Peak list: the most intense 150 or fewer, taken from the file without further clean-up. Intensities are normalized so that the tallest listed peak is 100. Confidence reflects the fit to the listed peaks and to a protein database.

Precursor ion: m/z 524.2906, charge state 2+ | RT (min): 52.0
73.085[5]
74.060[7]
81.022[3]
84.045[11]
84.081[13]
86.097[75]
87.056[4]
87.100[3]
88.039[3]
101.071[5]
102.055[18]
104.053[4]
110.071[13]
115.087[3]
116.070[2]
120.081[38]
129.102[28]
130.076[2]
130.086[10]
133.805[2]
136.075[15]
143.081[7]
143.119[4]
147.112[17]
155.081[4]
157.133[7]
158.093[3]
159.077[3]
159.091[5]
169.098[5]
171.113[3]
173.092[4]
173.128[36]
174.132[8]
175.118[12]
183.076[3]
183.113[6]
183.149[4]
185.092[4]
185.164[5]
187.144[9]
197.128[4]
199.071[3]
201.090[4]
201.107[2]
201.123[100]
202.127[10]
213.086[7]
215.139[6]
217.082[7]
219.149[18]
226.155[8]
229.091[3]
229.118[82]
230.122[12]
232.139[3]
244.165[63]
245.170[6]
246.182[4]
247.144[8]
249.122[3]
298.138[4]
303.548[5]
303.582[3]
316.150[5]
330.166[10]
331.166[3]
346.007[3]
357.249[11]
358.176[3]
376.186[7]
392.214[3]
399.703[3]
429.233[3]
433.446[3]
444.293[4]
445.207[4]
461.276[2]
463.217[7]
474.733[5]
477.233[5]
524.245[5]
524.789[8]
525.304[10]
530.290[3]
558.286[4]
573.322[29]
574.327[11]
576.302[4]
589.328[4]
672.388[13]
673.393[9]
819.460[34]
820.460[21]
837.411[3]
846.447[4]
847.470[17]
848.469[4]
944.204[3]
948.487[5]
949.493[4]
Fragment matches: 147.112 -> y1 | 244.165 -> y2 | 357.249 -> y3 | 573.322 -> y5 | 672.388 -> y6 | 819.460 -> y7 | 229.118 -> b2 | 376.186 -> b3 | 129.102 -> y1-18 | 130.086 -> y1-17 | 226.155 -> y2-18 | 358.176 -> b3-18 | 201.123 -> a2 | 199.071 -> int. SE-18 | 217.082 -> int. SE | 219.149 -> int. FV-28 | 247.144 -> int. FV | 298.138 -> int. VSE-18 | 316.150 -> int. VSE | 330.166 -> int. SEL | 429.233 -> int. VSEL | 463.217 -> int. EFVS | 84.045 -> imm(E-18) | 84.081 -> imm(K-17) | 86.097 -> imm(L/I) | 102.055 -> imm(E) | 120.081 -> imm(F) | 87.100 -> imm(L/I)+i | 202.127 -> a2+i | 230.122 -> b2+i | 245.170 -> y2+i | 331.166 -> int. SEL+i | 574.327 -> y5+i | 673.393 -> y6+i | 820.460 -> y7+i
Candidates, best first:
1) VEFVSELPK (near certain)
Modified residues: none; Theoretical neutral mass: 1046.5648 Da; Share of listed intensity explained: 67%; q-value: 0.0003; Source protein: Acyl-coenzyme A synthetase ACSM1, mitochondrial (ACSM1, Q9BEA2); Order not shown by the fragments: V1-E2, S5-E6

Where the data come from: Derived from Bos taurus. The sample: strain: German Holstein; material: kidney cortex and medulla; medium: total mixed ration, 15% crude protein. The protease here was trypsin. Mass spectrometer: Q Exactive HF.